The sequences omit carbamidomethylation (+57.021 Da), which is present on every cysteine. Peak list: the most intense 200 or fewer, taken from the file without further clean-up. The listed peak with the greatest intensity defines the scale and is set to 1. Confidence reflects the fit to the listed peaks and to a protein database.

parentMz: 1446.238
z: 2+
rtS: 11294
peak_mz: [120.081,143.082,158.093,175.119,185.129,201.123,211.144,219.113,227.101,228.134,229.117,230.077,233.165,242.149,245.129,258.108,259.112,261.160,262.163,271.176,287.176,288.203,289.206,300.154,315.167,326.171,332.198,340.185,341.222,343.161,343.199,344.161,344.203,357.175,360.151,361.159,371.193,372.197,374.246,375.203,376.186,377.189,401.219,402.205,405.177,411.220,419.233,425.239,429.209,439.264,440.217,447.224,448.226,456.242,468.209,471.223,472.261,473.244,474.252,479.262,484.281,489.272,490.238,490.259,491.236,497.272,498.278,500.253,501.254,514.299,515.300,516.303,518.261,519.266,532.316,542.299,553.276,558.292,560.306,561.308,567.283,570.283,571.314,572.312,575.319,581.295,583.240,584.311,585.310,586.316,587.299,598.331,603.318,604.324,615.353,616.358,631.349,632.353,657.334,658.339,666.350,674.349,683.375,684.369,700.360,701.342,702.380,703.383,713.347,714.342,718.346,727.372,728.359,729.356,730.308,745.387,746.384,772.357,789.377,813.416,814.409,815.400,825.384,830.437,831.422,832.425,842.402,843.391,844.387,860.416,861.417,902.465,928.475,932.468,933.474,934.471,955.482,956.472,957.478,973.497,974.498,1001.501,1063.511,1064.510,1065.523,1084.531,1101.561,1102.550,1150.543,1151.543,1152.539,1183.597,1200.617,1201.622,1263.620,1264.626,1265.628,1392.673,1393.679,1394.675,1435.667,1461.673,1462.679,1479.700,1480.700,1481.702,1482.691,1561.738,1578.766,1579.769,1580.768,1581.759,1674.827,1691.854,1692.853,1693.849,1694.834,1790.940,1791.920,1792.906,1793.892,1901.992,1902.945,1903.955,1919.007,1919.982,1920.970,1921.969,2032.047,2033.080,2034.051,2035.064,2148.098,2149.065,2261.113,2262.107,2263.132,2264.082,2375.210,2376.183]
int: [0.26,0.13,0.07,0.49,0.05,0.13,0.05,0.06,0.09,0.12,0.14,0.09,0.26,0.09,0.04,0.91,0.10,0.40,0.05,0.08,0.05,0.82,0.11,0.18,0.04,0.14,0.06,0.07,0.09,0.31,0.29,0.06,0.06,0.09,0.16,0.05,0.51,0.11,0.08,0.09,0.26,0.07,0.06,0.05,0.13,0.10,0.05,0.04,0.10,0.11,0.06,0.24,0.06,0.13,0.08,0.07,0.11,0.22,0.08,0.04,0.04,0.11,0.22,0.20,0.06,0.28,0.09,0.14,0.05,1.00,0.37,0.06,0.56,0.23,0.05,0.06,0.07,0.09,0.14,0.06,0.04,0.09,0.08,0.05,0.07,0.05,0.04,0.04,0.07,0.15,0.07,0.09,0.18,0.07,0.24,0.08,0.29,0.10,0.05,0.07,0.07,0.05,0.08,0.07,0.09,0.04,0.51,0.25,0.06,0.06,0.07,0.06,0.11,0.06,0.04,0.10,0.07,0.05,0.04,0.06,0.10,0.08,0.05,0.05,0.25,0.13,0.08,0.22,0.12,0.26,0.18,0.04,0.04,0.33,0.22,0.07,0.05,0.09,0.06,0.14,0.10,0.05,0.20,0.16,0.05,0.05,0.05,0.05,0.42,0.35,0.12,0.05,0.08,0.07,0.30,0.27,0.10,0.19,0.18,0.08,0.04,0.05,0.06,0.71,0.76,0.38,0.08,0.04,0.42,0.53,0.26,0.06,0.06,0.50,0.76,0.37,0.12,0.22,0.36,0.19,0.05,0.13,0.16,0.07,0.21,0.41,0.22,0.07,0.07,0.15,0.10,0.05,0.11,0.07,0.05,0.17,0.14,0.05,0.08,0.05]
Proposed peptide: AADLFLNDIQVLVSELSMTESTPELR, 0.99
Elemental formula: C126H207N31O44S
Theoretical neutral mass: 2890.4634 Da
Share of listed intensity explained: 72%
Backbone bonds with an ion: 23 of 25
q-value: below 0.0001
Measured neutral mass: 2890.461 Da
Stretches of unproven order: P23-E24
Fragment assignments:
175.119	y1
288.203	y2
514.299	y4
615.353	y5
702.380	y6
831.422	y7
932.468	y8
1063.511	y9
1150.543	y10
1263.620	y11
1392.673	y12
1479.700	y13
1578.766	y14
1691.854	y15
1790.940	y16
2032.047	y18
2261.113	y20
143.082	b2
258.108	b3
371.193	b4
518.261	b5
631.349	b6
745.387	b7
860.416	b8
973.497	b9
1101.561	b10
1200.617	b11
158.093	y1-17
271.176	y2-17
497.272	y4-17
684.369	y6-18
813.416	y7-18
1462.679	y13-17
1561.738	y14-17
1674.827	y15-17
500.253	b5-18
727.372	b7-18
728.359	b7-17
842.402	b8-18
843.391	b8-17
955.482	b9-18
956.472	b9-17
1084.531	b10-17
1183.597	b11-17
343.199	a4
832.425	a8
201.123	int(LS)
227.101	int(PE)
228.134	int(LN)
229.117	int(DL)
230.077	int(ND)
233.165	int(LF-28)
242.149	int(IQ)
261.160	int(LF)
300.154	int(ADL)
340.185	int(PEL)
343.161	int(LND)
357.175	int(DIQ)
374.246	int(LFL)
375.203	int(FLN)
376.186	int(DLF)
447.224	int(ADLF)
456.242	int(LNDI)
471.223	int(NDIQ)
489.272	int(DLFL)
120.081	immonium F
259.112	b3 isotope
262.163	int(LF) isotope
289.206	y2 isotope
344.161	int(LND) isotope
344.203	a4 isotope
372.197	b4 isotope
377.189	int(DLF) isotope
448.226	int(ADLF) isotope
498.278	y4-17 isotope
501.254	b5-18 isotope
515.300	y4 isotope
516.303	y4 2nd isotope
519.266	b5 isotope
616.358	y5 isotope
632.353	b6 isotope
703.383	y6 isotope
729.356	b7-17 isotope
746.384	b7 isotope
844.387	b8-17 isotope
861.417	b8 isotope
933.474	y8 isotope
934.471	y8 2nd isotope
957.478	b9-17 isotope
974.498	b9 isotope
1064.510	y9 isotope
1065.523	y9 2nd isotope
1151.543	y10 isotope
1152.539	y10 2nd isotope
1201.622	b11 isotope
1264.626	y11 isotope
1265.628	y11 2nd isotope
1393.679	y12 isotope
1394.675	y12 2nd isotope
1480.700	y13 isotope
1481.702	y13 2nd isotope
1579.769	y14 isotope
1580.768	y14 2nd isotope
1581.759	y14 3rd isotope
1692.853	y15 isotope
1693.849	y15 2nd isotope

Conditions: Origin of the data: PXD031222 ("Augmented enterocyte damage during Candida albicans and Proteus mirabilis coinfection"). Organisms in this study: Candida albicans and Proteus mirabilis HI4320. Recorded for this sample: strain: HI4320; medium: KBM cell culture medium; treatment: none (unconditioned medium); time: 5 h. Protease used: trypsin. Measurements were performed with Q Exactive HF as the instrument.